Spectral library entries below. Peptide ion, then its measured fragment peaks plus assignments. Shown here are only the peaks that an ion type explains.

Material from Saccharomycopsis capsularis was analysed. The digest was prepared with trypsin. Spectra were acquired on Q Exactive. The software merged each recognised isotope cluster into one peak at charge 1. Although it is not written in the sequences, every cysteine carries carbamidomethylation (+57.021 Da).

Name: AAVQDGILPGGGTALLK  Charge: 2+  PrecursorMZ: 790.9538
101.071 [48] [imm Q]
115.086 [39] [a2]
129.102 [37] [y1-H2O]
130.085 [31] [y1-NH3]
143.081 [81] [b2]
143.118 [40] [internal AV-CO]
147.112 [71] [y1]
171.112 [36] [internal AV]
211.144 [40] [internal LP]
228.134 [142] [internal VQ]
242.149 [127] [b3]
244.092 [119] [internal QD]
260.196 [35] [y2]
269.124 [58] [internal PGGG]
286.139 [79] [internal DGI]
299.170 [31] [internal AVQ]
301.114 [55] [internal QDG]
343.159 [76] [internal VQD]
414.197 [78] [internal AVQD]
441.207 [54] [internal PGGGTA]
444.316 [32] [y4]
468.209 [41] [b5-NH3]
524.241 [23] [b6-H2O]
542.253 [23] [b6]
659.403 [31] [y7]
716.426 [63] [y8]
795.464 [24] [y9-H2O]
813.477 [1000] [y9]
926.561 [381] [y10]
1096.663 [92] [y12]
1211.687 [72] [y13]
Match probability: 0.99

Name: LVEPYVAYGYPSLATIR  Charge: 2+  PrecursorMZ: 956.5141
102.055 [16] [imm E]
136.075 [469] [imm Y]
175.119 [111] [y1]
185.164 [593] [a2]
199.109 [26] [internal EP-CO]
209.092 [55] [internal EP-H2O]
213.159 [417] [b2]
227.103 [33] [internal EP]
229.118 [41] [internal VE]
233.128 [631] [internal PY-CO]
261.123 [1000] [internal PY]
288.204 [38] [y2]
292.129 [22] [internal AYG]
334.175 [35] [internal YVA]
342.203 [70] [b3]
360.191 [600] [internal PYV]
369.214 [21] [internal PSLA]
372.155 [64] [internal EPY-H2O]
389.250 [49] [y3]
390.162 [30] [internal EPY]
431.227 [239] [internal PYVA]
439.254 [23] [b4]
460.288 [34] [y4]
461.240 [22] [internal YPSL]
489.234 [43] [internal VEPY]
594.287 [78] [internal PYVAY]
602.317 [58] [b5]
701.385 [35] [b6]
740.422 [25] [y7-NH3]
757.454 [853] [y7]
920.521 [211] [y8]
977.535 [943] [y9]
1140.599 [652] [y10]
1211.638 [989] [y11]
1310.699 [112] [y12]
1570.812 [72] [y14]
1571.803 [91] [y14 13C]
Match probability: 0.99